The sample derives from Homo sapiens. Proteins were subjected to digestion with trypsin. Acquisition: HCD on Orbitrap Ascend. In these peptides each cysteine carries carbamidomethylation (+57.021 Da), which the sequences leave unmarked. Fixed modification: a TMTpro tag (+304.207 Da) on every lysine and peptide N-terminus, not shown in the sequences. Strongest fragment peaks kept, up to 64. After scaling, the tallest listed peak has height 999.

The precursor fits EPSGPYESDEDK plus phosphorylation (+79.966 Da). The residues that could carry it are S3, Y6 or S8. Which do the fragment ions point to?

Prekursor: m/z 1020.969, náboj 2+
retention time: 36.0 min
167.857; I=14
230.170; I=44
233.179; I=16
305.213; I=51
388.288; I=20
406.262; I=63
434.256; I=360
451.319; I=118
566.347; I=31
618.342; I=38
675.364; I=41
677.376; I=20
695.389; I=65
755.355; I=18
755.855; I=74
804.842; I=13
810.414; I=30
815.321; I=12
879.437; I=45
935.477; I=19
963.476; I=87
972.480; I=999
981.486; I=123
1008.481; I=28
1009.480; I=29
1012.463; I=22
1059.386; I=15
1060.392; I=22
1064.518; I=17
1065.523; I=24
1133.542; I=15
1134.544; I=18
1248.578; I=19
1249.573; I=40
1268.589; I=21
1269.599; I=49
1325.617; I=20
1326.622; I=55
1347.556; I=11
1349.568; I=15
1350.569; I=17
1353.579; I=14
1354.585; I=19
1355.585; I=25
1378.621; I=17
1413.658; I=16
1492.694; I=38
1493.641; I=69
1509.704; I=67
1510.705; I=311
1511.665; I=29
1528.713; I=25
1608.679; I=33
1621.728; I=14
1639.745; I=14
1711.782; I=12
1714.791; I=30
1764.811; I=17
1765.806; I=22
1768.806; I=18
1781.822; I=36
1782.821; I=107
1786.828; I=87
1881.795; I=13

With the modification on S8 there is a fit to b6 at 935.477 and b7 at 1064.518; with it on Y6 there is not. Fits S8, not S3: b3 at 618.342, b4 at 675.364 and b6 at 935.477. The site is S8: EPSGPYES[+79.9663]DEDK.

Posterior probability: 99%
Peak assignments: 305.213 is intact tag | 406.262 is a1 | 434.256 is b1 | 451.319 is y1 | 566.347 is y2 | 618.342 is b3 | 675.364 is b4 | 677.376 is y3-H2O | 695.389 is y3 | 755.355 is y11-H3PO4 2+ | 810.414 is y4 | 879.437 is y5-H3PO4 | 935.477 is b6 | 1008.481 is y6-H3PO4 | 1009.480 is y6-H3PO4 isotope | 1012.463 is precursor-NH3 2+ | 1064.518 is b7 | 1133.542 is b8-H3PO4 | 1134.544 is b8-H3PO4 isotope | 1248.578 is b9-H3PO4 | 1268.589 is y8-H3PO4 | 1325.617 is y9-H3PO4 | 1509.704 is y11-H3PO4